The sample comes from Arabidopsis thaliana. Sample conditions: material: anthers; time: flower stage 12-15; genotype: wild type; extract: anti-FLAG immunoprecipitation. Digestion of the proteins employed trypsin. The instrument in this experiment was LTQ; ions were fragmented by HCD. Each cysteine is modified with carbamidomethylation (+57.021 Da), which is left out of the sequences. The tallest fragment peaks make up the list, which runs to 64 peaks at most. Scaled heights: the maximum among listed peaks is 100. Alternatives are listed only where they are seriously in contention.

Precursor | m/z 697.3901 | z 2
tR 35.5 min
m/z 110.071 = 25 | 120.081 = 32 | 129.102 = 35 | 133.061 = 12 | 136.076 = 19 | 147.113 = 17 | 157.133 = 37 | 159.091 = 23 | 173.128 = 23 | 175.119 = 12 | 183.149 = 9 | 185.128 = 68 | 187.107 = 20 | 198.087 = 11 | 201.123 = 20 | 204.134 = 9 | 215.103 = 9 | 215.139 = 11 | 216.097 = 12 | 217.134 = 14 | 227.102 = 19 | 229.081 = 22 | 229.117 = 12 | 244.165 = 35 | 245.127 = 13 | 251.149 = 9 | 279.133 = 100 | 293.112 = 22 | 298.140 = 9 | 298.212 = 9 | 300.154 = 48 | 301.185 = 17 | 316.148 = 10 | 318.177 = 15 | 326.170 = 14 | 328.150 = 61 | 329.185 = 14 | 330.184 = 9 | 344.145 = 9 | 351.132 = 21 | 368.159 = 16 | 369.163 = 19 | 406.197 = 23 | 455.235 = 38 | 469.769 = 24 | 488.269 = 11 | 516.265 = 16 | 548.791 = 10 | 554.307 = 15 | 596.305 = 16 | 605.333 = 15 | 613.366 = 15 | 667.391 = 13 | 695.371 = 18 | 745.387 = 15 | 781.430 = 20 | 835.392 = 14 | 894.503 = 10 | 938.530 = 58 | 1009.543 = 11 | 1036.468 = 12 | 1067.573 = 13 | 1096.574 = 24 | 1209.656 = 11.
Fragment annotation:
147.113,y1
204.134,y2
318.177,y3
455.235,y4
554.307,y5
667.391,y6
781.430,y7
1009.543,y9
1096.574,y10
548.791,y10++
1209.656,y11
605.333,y11++
185.128,b2
298.212,b3
129.102,y1-H2O
187.107,y2-NH3
157.133,a2
298.140,internal-LSD-H2O
316.148,internal-LSD
110.071,immonium H
Best match: IALSDINLVHNGK - very high
Modified residues: none | Chemical formula: C61H104N18O19 | Share of listed intensity explained: 31% | Bond coverage: 10 of 12 | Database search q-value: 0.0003 | Observed mass: 1392.766 Da | Specificity: one end was not made by the enzyme | Order not fixed by the main ion series: I1-A2, D5-I6